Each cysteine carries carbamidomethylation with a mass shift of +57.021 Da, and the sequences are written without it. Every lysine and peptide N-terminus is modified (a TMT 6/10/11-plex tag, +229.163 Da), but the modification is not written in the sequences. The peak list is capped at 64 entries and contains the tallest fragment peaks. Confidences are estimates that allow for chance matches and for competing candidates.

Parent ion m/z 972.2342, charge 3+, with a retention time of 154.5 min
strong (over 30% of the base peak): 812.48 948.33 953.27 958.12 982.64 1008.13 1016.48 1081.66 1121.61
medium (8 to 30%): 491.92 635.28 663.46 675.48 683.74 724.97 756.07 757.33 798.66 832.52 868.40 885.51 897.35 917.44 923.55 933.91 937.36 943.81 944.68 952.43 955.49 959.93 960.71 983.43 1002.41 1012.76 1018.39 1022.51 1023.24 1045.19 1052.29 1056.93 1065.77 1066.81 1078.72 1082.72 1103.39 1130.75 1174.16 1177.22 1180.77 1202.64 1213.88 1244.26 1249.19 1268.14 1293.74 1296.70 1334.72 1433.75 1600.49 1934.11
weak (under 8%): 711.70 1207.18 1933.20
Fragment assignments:
m/z 757.33: y6
m/z 885.51: y7
m/z 982.64: y8
m/z 491.92: y8++
m/z 1081.66: y9
m/z 1180.77: y10
m/z 897.35: y18++
m/z 1052.29: y22++
m/z 1065.77: b11
m/z 675.48: b15++
m/z 724.97: b16++
m/z 832.52: b19++
m/z 1933.20: b22
m/z 1207.18: y26-NH3++
m/z 958.12: b22-H2O++
m/z 1066.81: b11 isotope
m/z 1082.72: y9 isotope
Best hit: AGAGLGGVPGVGGLGVSAGAVVPQPGAGVK, 90%
Chemical formula: C124[13C]8H222N34[15N]2O37 | Calculated mass: 2913.6806 Da | Precursor mass error: +0.1 ppm | Bond coverage: 11 of 29 | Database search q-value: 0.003 | From protein: Elastin (ELN, P15502) | Location: 108-137

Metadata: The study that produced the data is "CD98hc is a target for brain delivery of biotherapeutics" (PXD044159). The biological source of the sample is Homo sapiens. The study engineers an Fc-based transport vehicle binding CD98hc (SLC3A2) to carry antibodies across the blood-brain barrier, and characterises its kinetics and biodistribution in knock-in mice and cynomolgus monkeys. These runs are TMT-multiplexed proteomics of isolated brain vessels (capillaries), likely used to profile membrane transporter targets such as CD98hc at the blood-brain barrier. The runs are two TMT sets, each split into 8 high-pH fractions. Digest: trypsin. For these measurements the instrument was Orbitrap Fusion and fragmentation was done by CID. Fragment tolerance: 0.5 m/z.